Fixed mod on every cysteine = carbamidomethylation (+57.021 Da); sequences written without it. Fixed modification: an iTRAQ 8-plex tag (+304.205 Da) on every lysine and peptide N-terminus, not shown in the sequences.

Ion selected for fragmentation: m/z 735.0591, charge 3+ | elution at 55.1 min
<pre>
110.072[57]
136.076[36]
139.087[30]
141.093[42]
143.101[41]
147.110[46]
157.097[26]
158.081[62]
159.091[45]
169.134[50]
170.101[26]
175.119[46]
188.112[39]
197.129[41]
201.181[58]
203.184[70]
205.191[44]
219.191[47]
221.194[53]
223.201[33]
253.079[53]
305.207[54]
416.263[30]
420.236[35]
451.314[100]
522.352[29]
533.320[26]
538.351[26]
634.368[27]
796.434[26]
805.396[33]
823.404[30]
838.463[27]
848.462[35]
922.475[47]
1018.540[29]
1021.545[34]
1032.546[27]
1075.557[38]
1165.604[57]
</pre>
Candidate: NTDTSVVVTWEESK
Confidence: 0.90
PTMs: only the fixed ones | Calculated monoisotopic mass: 2202.1630 Da | Precursor mass error: -3.4 ppm | Matched intensity: 24% | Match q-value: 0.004 | Stretches of unproven order: N1-S5, V8-W10
Peak annotations: 159.09 [W immonium], 451.31 [y1], 538.35 [y2], 796.43 [y4], 805.40 [b5-18], 823.40 [b5], 922.48 [b6], 1021.55 [b7], 1165.60 [y7-17]

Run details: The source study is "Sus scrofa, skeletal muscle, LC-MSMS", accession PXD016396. Organism: Sus scrofa domesticus. Sample conditions: run type: fraction series; strain: Duroc x Landrace x Large White crossbred; material: longissimus dorsi skeletal muscle; multiplexed diets: control (1.31% lysine), lysine deficiency (0.83% lysine), lysine rescue, pooled reference; fraction: 8. Digestion was done with trypsin. Spectra from Orbitrap Fusion, fragmentation method HCD.